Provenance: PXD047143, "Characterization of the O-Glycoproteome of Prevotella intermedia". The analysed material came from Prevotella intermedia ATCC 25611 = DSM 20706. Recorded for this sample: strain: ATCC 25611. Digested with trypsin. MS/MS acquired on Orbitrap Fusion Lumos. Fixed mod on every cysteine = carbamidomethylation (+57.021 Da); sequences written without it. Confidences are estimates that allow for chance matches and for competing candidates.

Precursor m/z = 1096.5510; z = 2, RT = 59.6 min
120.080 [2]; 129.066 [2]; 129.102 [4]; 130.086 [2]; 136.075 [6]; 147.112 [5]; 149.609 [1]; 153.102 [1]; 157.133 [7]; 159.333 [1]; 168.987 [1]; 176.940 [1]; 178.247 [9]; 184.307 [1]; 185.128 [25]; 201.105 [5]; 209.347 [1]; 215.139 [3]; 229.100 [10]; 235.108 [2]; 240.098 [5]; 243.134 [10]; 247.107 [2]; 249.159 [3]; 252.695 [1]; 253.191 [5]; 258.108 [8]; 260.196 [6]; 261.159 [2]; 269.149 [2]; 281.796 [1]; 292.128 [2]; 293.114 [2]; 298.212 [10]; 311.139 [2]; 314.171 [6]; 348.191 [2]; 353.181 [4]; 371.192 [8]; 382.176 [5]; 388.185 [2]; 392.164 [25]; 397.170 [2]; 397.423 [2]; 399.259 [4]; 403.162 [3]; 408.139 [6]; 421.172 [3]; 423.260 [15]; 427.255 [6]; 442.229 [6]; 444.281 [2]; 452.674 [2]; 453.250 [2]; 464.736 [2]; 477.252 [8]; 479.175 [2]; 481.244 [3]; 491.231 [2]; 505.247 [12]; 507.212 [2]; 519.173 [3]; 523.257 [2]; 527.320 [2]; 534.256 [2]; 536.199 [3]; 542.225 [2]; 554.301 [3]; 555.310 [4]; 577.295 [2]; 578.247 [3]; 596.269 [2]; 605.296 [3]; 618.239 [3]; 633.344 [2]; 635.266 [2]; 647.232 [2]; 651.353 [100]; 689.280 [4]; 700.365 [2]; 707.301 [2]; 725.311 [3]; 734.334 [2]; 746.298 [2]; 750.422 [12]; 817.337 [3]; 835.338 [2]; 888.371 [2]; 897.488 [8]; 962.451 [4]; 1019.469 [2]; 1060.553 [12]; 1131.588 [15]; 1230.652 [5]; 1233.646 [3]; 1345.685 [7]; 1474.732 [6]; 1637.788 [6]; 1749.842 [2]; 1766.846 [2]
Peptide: IALEQYEDVAYFVPMYLK 99%
Modifications: none | Chemical formula: C105H154N20O29S | Theoretical neutral mass: 2191.0911 Da | Error: -1.7 ppm | Explained intensity: 78% | Backbone bonds with an ion: 16 of 17 | Neutral mass: 2191.087 Da | Order taken from the database: I1-A2
Peak labels:
120.080: imm. F
129.102: y1-H2O
130.086: y1-NH3
136.075: imm. Y
147.112: y1
157.133: a2
185.128: b2
201.105: int PM-CO
215.139: int LE-CO
229.100: int PM
235.108: int AY
240.098: int EQ-H2O
243.134: int LE
258.108: int EQ
260.196: y2
292.128: int QY
293.114: int YE
298.212: b3
311.139: int YF
314.171: int ALE
353.181: int LEQ-H2O
371.192: int LEQ
382.176: int AYF
392.164: int PMY
399.259: a4
403.162: int EQY-H2O
408.139: int YED
421.172: int EQY
423.260: y3
427.255: b4
442.229: int ALEQ
481.244: int VAYF
491.231: int VPMY
505.247: int PMYL
527.320: a5
534.256: int LEQY
536.199: int QYED
554.301: y4
555.310: b5
651.353: y5
700.365: b6-H2O
750.422: y6
897.488: y7
962.451: b8
1060.553: y8
1131.588: y9
1230.652: y10
1345.685: y11
1474.732: y12
1637.788: y13